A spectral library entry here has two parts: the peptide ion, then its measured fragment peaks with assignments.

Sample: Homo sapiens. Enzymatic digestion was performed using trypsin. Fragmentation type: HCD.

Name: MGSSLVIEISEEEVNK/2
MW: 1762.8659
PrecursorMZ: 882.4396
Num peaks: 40
129.103 18 y1-H2O
136.076 24
147.113 15 y1
159.092 33
175.119 28
199.181 96
201.124 15
227.176 47
244.166 10
246.124 33
261.156 20 y2
274.119 43
296.198 12
314.208 22
327.167 12
376.195 29
448.223 14 a5
458.208 17 b5-H2O
476.218 13 b5
482.276 11
539.259 18
557.269 10
596.280 48
618.312 10 y5
686.349 15
740.393 10
740.895 10
743.349 58
834.385 32 y7
872.393 18
947.470 29 y8
986.435 55
1076.514 41 y9
1084.450 10
1101.462 81
1189.596 58 y10
1264.527 100
1288.666 31 y11
1450.605 22
1537.641 60
Certainty: 0.99

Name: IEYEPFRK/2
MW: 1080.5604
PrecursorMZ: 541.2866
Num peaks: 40
84.045 12 immonium E-H2O
84.082 17 immonium K-NH3
86.097 100 immonium L/I
101.072 5
102.056 14 immonium E
110.072 19
120.081 9 immonium F
129.067 6
129.103 31 y1-H2O
130.087 7 y1-NH3
136.076 19 immonium Y
147.113 9 y1
175.119 11
187.145 5
197.129 4
201.124 6
215.140 47 a2
226.155 8
235.108 3
240.098 6
243.135 35 b2
265.119 10 EY-CO internal
274.171 4 y4++
293.114 7 EY internal
406.199 4 b3
419.242 9
420.227 5 y6++
466.195 4
475.740 6 y7-H2O++
484.745 3 y7++
545.306 5
547.337 42 y4
548.347 8
577.811 4
616.345 6
676.379 10 y5
711.348 8
839.443 36 y6
929.458 9
968.485 10 y7
Certainty: 0.99